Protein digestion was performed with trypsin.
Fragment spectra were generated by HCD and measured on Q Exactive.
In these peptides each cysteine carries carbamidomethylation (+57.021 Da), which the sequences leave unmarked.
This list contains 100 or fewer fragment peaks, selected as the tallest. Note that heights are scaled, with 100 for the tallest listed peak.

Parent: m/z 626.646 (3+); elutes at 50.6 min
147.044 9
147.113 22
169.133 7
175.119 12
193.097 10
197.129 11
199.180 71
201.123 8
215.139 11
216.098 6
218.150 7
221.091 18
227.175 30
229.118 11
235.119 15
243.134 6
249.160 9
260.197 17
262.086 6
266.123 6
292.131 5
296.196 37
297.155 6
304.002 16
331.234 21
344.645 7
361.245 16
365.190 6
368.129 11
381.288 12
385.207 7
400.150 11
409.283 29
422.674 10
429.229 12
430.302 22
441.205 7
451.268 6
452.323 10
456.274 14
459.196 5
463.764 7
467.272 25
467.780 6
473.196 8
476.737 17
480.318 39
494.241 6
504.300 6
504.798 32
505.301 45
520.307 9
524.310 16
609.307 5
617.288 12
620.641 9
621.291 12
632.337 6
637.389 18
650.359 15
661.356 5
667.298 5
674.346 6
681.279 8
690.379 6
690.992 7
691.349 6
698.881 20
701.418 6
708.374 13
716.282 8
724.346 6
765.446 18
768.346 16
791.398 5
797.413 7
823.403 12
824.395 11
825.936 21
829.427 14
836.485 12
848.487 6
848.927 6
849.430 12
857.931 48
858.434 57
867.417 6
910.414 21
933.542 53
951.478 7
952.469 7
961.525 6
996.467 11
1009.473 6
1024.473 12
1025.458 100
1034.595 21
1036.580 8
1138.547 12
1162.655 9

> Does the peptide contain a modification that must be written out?
Yes, it carries oxidation on M3.

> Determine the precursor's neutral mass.
1876.916 Da, where the mass equals 3 times (m/z − 1.00728).

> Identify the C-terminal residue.
Lysine, i.e. K.

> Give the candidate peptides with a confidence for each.
YGM(+15.99)NPHQTPAQLYTLK
Conf.: very strong, 99%

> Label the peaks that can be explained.
mz,ion
147.113,y1
193.097,a2
221.091,b2
260.197,y2
297.155,int. PAQ
361.245,y3
368.129,b3
422.674,b7 2+
467.272,y8 2+
473.196,b8 2+
524.310,y4
620.641,prec-H2O 3+
637.389,y5
650.359,y11 2+
674.346,int. PAQLYT
690.379,y12-NH3 2+
698.881,y12 2+
716.282,b6
765.446,y6
825.936,y15-CH4SO 2+
829.427,y14 2+
836.485,y7
848.927,y15-H2O 2+
849.430,y15-NH3 2+
857.931,y15 2+
858.434,y15 2+ 13C
933.542,y8
1034.595,y9
1162.655,y10

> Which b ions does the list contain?
b2, b3, b6, b7 and b8.